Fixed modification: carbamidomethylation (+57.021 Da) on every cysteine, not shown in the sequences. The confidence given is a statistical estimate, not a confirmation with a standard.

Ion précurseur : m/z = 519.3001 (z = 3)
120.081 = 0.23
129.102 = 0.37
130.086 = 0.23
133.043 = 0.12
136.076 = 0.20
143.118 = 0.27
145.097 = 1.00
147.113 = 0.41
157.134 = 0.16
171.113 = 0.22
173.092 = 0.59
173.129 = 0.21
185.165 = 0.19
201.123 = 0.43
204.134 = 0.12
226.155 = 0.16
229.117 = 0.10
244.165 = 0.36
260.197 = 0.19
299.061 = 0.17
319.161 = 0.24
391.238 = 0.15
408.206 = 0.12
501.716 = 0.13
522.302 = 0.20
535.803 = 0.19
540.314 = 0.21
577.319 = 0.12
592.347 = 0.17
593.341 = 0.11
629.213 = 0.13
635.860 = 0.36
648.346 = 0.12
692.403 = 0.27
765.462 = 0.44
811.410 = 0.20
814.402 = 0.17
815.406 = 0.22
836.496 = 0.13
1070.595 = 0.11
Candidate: TALSLSFAPKPAQPK
P(correct): 0.99
Other candidates: -
PTMs: none
Formula: C72H118N18O20
Calculated mass: 1554.8770 Da
Precursor mass error: +1.0 ppm
Bond coverage: 9 of 14
Precursor neutral mass: 1554.878 Da
Labelled peaks: 147.113 = y1; 244.165 = y2; 540.314 = y5; 765.462 = y7; 836.496 = y8; 1070.595 = y10; 535.803 = y10++; 592.347 = y11++; 635.860 = y12++; 692.403 = y13++; 173.092 = b2; 129.102 = y1-H2O; 130.086 = y1-NH3; 226.155 = y2-H2O; 145.097 = a2; 173.129 = LS-CO internal; 201.123 = LS internal; 522.302 = PKPAQ internal; 120.081 = imm(F)

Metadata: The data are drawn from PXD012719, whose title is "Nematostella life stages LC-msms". The sample under study is from Nematostella vectensis. Cleavage enzyme: trypsin. Tandem mass spectra were obtained on Q Exactive by means of HCD fragmentation.